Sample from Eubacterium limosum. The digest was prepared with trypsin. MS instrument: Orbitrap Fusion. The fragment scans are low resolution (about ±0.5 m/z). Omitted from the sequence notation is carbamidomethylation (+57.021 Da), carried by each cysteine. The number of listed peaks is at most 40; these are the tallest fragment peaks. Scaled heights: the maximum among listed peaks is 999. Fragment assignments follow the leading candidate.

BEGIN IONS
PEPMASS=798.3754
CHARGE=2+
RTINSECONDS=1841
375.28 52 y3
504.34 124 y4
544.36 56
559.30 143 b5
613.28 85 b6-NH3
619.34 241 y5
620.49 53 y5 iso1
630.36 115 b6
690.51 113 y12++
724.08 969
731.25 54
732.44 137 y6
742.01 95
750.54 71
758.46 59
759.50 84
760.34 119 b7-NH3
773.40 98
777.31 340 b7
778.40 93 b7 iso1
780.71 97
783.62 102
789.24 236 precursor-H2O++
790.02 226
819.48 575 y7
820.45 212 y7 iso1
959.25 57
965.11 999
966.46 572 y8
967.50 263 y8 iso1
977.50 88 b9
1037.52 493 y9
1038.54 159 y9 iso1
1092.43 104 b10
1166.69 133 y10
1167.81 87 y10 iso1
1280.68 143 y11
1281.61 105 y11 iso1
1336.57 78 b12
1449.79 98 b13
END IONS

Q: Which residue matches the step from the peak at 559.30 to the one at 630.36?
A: A gap of 71.06 fits alanine (A), residue mass 71.04.

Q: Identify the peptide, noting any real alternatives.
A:
* TDVNEAFSLDEDLK | 99%

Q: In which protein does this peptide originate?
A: Glycosyltransferase 2-like domain-containing protein (B2M23_07245, A0AAC9QTM3), residues 90 to 103.